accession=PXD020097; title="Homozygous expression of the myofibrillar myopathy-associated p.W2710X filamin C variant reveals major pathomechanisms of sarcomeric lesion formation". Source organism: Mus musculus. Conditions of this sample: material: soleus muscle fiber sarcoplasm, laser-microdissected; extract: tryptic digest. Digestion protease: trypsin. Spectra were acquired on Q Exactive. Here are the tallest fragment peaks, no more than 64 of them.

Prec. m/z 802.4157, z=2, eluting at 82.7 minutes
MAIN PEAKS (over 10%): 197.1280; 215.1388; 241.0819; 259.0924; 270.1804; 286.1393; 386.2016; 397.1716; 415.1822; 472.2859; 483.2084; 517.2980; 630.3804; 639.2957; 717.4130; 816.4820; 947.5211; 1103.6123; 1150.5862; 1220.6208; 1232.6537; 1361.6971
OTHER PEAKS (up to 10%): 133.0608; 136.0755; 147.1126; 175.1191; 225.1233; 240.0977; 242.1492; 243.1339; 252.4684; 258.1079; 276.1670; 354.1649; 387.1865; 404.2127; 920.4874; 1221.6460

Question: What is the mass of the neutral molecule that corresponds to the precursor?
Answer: 1602.817 Da. Working: subtract the proton mass 1.00728 from the m/z, then multiply by 2.

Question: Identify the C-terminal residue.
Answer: Lysine, K.

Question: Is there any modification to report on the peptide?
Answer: Yes. Reportable: formylation on K5.

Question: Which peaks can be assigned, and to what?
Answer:
  147.1126 y1+
  404.2127 y3+
  517.2980 y4+
  630.3804 y5+
  717.4130 y6+
  816.4820 y7+
  947.5211 y8+
  1103.6123 y9+
  1232.6537 y10+
  1361.6971 y11+
  243.1339 b2+
  386.2016 y3-H2O+
  387.1865 y3-NH3+
  225.1233 b2-H2O+
  354.1649 b3-H2O+
  483.2084 b4-H2O+
  639.2957 b5-H2O+
  215.1388 a2+
  240.0977 internal-QE-H2O
  241.0819 internal-EE-H2O
  242.1492 internal-LQ
  258.1079 internal-QE
  259.0924 internal-EE
  286.1393 internal-EK(+27.99)
  397.1716 internal-EEK(+27.99)-H2O
  415.1822 internal-EEK(+27.99)

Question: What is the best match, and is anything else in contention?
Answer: ELEEK(+27.99)MVSLLQEK
Confidence in the match: 90%
Close rivals: none

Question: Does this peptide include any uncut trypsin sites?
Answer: Missed cleavages: none.

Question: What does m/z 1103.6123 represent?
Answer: For m/z 1103.6123, the assignment is y9+: the last 9 residues (KMVSLLQEK), charge 1+.

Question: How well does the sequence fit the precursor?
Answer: Error in ppm: -0.4 (calculated m/z 802.4160).